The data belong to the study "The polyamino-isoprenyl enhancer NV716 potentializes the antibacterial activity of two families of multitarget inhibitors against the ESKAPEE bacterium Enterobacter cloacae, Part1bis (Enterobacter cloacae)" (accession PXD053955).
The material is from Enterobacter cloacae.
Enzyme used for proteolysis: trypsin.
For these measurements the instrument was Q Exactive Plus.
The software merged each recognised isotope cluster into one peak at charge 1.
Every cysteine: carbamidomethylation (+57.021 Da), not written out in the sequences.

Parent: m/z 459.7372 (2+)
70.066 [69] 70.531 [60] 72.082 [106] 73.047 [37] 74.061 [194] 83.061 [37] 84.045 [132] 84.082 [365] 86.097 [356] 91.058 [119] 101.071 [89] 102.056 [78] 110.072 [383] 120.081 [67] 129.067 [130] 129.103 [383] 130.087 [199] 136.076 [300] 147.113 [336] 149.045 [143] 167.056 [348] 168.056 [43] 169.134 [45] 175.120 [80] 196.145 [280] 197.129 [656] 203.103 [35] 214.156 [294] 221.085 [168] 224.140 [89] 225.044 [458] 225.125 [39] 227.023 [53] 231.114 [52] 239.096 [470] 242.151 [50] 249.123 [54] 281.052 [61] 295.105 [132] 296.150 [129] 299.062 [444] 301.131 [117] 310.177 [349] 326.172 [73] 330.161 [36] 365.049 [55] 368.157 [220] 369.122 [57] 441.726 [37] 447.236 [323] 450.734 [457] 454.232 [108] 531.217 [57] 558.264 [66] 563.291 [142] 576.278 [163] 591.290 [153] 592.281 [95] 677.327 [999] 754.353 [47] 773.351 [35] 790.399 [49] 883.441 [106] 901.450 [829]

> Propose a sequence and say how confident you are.
QITEHYK 0.99

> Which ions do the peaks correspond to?
74.061 imm T; 84.045 imm E-H2O; 84.082 imm K-NH3; 86.097 imm L/I; 101.071 a1; 102.056 imm E; 110.072 imm H; 129.103 y1-H2O; 130.087 y1-NH3; 136.076 imm Y; 147.113 y1; 214.156 a2; 224.140 b2-H2O; 225.125 b2-NH3; 242.151 b2; 296.150 b5-H2O^2; 301.131 internal HY; 310.177 y2; 326.172 b3-NH3; 330.161 y5-H2O^2; 368.157 internal TEH; 447.236 y3; 450.734 prec-H2O^2; 454.232 b4-H2O; 531.217 internal TEHY; 558.264 y4-H2O; 576.278 y4; 591.290 b5-H2O; 677.327 y5; 754.353 b6-H2O

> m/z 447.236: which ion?
m/z 447.236 is due to y3, that is, the last 3 residues (HYK), charge 1+.